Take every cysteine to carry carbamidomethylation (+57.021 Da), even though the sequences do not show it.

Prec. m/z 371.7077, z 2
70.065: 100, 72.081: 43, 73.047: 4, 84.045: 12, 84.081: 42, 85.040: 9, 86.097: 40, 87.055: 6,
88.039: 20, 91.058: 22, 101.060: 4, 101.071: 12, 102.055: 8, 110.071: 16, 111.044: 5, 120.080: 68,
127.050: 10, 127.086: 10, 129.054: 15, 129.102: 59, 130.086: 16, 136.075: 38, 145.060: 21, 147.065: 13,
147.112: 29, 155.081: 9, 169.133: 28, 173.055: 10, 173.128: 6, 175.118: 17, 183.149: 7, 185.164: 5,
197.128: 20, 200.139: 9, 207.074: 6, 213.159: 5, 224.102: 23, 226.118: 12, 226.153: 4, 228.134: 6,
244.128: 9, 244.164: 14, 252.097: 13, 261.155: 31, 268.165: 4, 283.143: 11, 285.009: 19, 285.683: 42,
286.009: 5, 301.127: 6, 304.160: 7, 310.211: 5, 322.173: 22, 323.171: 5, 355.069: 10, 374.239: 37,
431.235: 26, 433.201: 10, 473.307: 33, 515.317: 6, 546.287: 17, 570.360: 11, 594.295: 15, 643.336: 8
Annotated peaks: y1 = 147.112, y2 = 261.155, y3 = 374.239, y4 = 473.307, y5 = 570.360, y5²⁺ = 285.683, b2 = 173.055, y1-H2O = 129.102, y1-NH3 = 130.086, y2-NH3 = 244.128, b3-H2O = 252.097, a1 = 88.039, a2 = 145.060, PVL internal = 310.211, P immonium = 70.065, V immonium = 72.081, K-NH3 immonium = 84.081, L/I immonium = 86.097, N immonium = 87.055
Likeliest peptide: DGPVLNK 0.95
Modifications: none | Chemical formula: C32H55N9O11 | Mass error: -1.7 ppm | Explained intensity: 49% | Cleavages seen: 5 of 6 | Observed mass: 741.401 Da | Stretches of unproven order: D1-G2

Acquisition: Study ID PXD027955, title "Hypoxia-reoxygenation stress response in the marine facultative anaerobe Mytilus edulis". Sample species: Mytilus edulis. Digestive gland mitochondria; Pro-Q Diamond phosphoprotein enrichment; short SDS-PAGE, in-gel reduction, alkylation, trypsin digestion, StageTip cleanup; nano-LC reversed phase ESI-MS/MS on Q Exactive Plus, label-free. Experimental condition: material: digestive gland mitochondria; extract: phosphoprotein enrichment; treatment: hypoxia-reoxygenation (10 min anoxia, 15 min reoxygenation). enzyme=trypsin.